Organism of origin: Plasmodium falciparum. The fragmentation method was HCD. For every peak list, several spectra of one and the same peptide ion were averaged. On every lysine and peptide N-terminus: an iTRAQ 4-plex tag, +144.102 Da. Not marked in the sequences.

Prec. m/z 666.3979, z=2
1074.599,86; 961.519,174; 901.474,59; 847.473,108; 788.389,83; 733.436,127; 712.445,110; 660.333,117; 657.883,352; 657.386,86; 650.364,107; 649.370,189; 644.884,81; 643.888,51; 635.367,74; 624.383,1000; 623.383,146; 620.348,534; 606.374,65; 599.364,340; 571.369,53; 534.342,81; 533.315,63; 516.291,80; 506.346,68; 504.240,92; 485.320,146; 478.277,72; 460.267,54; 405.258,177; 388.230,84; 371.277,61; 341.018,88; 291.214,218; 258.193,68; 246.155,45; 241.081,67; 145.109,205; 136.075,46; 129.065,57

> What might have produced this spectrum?
LINNISQNK [0.99]

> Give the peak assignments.
ion	m/z
y(1)	291.214
y(2)	405.258
y(3)	533.315
y(4)	620.348
y(5)	733.436
y(6)	847.473
y(7)	961.519
y(8)	1074.599
b(1)	258.193
b(2)	371.277
b(3)	485.320
b(4)	599.364
b(5)	712.445
y(2)-NH3	388.230
y(3)-NH3	516.291
a(4)	571.369
precursor-H2O++	657.386
precursor-NH3++	657.883
whole tag	145.109

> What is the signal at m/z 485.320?
The ion b(3) gives the peak at m/z 485.320; it corresponds to the first 3 residues (LIN), charge 1+.

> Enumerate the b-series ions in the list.
b1, b2, b3, b4 and b5.

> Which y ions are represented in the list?
y1, y2, y3, y4, y5, y6, y7 and y8.